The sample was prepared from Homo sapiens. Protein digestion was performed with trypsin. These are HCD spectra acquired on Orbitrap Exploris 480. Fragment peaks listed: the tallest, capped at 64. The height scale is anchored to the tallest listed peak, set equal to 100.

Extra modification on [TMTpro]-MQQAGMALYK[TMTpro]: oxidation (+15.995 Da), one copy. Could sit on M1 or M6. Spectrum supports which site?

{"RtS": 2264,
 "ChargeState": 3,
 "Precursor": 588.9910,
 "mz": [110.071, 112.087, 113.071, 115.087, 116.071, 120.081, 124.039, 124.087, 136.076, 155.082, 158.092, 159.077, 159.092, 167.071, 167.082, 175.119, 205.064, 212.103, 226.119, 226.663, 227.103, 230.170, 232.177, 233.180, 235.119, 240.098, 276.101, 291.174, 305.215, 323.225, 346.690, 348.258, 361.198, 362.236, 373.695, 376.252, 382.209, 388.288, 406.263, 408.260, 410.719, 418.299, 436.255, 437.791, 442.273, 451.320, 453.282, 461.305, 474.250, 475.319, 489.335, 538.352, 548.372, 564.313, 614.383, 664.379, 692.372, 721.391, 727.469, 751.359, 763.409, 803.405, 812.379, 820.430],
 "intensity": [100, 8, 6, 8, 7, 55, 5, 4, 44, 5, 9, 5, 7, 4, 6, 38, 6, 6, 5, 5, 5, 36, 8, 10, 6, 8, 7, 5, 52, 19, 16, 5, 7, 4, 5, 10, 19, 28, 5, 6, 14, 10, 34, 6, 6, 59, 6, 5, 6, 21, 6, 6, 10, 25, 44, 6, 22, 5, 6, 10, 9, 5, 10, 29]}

The modified site is M6, giving [TMTpro]-MQQAGM[Oxidation]ALYK[TMTpro]. Localization to M6 is in line with b1 at 436.255, b2 at 564.313 and b5 at 820.430; localization to M1 is not.

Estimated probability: 99%
Fragment matches: {"451.32": "y1", "614.38": "y2", "727.47": "y3", "436.26": "b1", "564.31": "b2", "692.37": "b3", "763.41": "b4", "820.43": "b5", "803.41": "b5-NH3", "408.26": "a1", "664.38": "a3", "276.10": "int AGM[Oxidation]", "136.08": "imm Y", "305.22": "intact tag"}